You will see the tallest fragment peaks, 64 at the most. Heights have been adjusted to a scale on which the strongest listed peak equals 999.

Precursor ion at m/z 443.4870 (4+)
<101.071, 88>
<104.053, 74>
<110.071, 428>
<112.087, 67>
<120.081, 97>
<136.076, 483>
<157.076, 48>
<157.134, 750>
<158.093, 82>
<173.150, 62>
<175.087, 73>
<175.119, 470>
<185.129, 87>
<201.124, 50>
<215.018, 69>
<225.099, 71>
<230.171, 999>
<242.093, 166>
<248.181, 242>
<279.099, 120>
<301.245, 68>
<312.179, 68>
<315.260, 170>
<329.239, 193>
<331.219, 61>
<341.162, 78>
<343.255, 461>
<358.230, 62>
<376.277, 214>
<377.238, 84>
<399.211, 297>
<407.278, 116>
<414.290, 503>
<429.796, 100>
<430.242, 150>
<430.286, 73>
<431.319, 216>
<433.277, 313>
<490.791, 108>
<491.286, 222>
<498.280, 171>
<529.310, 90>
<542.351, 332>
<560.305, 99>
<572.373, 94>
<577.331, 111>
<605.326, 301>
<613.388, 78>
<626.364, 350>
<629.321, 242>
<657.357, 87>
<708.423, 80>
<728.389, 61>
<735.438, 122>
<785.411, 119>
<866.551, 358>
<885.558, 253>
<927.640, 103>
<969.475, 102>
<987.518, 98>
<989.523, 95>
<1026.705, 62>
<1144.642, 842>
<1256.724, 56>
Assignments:
175.119: y1 +R
312.179: y2 +H
399.211: y3 +S
498.280: y4 +V
629.321: y5 +M
728.389: y6 +V
785.411: y7 +G
343.255: b1 +[+229.1629]-L
414.290: b2 +A
542.351: b3 +Q
158.093: y1-NH3
315.260: a1
101.071: immonium Q
104.053: immonium M
110.071: immonium H
112.087: immonium R-NH3
230.171: intact tag
Leading candidate: [+229.1629]-LAQSNGWGVMVSHR (secure, 99%)
Modifications: a TMT 6/10/11-plex tag on the N-terminus; Formula: C74[13C]4H124N23[15N]O21S; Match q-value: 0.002; Source protein: Beta-enolase (ENO3, P13929); Location: 359-372; Protein's organism: Homo sapiens; Order not fixed by the main ion series: S4-W7

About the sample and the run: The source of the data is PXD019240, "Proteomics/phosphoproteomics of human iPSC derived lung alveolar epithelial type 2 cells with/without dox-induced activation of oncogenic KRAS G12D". Sample species: Homo sapiens. Sample details: strain: iPSC line with NKX2-1 GFP and SFTPC tdTomato reporters; material: iPSC-derived alveolar epithelial type 2 cells; genotype: doxycycline-inducible KRAS G12D in AAVS1; extract: whole proteome; tmt mix: doxycycline vs vehicle. enzyme=trypsin. Instrument = Q Exactive HF-X. These are deconvoluted peaks, so an ion of higher charge, the precursor included, can appear at its 1+ m/z.